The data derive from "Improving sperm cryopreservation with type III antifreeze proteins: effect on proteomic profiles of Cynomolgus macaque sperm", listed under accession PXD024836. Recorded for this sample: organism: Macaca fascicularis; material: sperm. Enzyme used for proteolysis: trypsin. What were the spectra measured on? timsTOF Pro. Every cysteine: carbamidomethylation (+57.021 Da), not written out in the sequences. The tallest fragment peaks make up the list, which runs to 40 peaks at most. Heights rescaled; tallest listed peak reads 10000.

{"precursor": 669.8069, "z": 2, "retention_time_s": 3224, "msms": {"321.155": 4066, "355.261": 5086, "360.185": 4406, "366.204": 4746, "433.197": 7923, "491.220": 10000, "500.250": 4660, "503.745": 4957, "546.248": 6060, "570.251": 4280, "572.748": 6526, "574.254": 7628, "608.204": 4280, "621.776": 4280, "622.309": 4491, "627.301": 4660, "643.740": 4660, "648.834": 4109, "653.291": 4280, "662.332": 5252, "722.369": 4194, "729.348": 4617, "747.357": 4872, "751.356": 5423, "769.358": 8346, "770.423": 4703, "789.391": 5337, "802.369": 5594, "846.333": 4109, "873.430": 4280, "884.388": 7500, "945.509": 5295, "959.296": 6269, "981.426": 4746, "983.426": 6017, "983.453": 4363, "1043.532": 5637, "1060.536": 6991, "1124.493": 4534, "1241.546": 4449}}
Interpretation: PPYPDTACVYR, confident
Chemical formula: C60H87N15O18S
Monoisotopic mass: 1337.6074 Da
Error: -6.1 ppm
Matched intensity: 31%
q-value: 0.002
Stretches of unproven order: T6-R11
Explained peaks: 491.220 -> y8++; 769.358 -> y6; 884.388 -> y7; 572.748 -> y9++; 983.426 -> b9-H2O; 751.356 -> y6-H2O; 981.426 -> y8; 1241.546 -> y10; 570.251 -> b5; 653.291 -> b6-H2O; 321.155 -> y2-NH3